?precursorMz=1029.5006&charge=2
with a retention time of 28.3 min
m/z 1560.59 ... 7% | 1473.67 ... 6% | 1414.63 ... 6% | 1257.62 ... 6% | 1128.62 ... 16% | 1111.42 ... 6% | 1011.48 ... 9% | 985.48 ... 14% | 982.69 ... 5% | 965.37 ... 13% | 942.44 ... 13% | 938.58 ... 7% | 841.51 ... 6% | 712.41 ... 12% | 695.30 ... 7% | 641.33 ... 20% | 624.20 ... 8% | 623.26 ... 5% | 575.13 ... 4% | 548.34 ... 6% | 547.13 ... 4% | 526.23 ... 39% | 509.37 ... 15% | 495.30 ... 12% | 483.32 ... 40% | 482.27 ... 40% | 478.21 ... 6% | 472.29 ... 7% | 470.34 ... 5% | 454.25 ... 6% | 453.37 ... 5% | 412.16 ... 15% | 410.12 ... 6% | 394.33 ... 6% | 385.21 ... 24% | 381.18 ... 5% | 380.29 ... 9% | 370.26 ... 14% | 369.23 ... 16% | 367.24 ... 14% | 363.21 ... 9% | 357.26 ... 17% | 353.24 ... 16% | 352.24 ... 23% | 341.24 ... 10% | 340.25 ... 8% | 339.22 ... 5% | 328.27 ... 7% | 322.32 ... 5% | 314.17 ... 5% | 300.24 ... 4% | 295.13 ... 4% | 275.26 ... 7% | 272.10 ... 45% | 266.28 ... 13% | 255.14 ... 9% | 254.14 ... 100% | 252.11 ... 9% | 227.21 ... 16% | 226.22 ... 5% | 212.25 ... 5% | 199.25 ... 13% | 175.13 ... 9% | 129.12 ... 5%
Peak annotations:
275.26,y2
412.16,y3
526.23,y4
641.33,y5
712.41,y6
841.51,y7
942.44,y8
1128.62,y10
1257.62,y11
1473.67,y13
1560.59,y14
272.10,b3
385.21,b4
129.12,y1-H2O
394.33,y3-H2O
623.26,y5-H2O
624.20,y5-NH3
695.30,y6-NH3
1111.42,y10-NH3
254.14,b3-H2O
367.24,b4-H2O
357.26,a4
470.34,a5
Best hit: GTILISSEEGETEAN[+0.9840]NHKK [85%] / GTILISSEEGETEANN[+0.9840]HKK [10%]
The doubt is over which residue is modified.
Chemical formula: C85H140N24O35; Intensity explained: 48%; Cleavages seen: 13 of 18; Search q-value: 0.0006; Taxon: Homo sapiens; Neutral mass: 2056.987 Da

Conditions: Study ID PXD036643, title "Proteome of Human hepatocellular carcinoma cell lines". Source species: Homo sapiens. Cells lysed in T-PER with sonication, FASP trypsin digestion, high-pH reversed-phase tip fractionation into six fractions; nanoLC C18 80-min gradient on Orbitrap Fusion Lumos, DDA with HCD and ion-trap MS2. Experimental condition: run type: fraction series; strain: HCCLM3; material: cultured cells; health: hepatocellular carcinoma; medium: DMEM with 10% fetal bovine serum; extract: whole-cell lysate tryptic peptides, high-pH reversed-phase fractionated; fraction: 1. Proteins were digested with trypsin. Fragmentation mode: HCD. Fragments were measured at unit resolution, so match them within 0.5 m/z.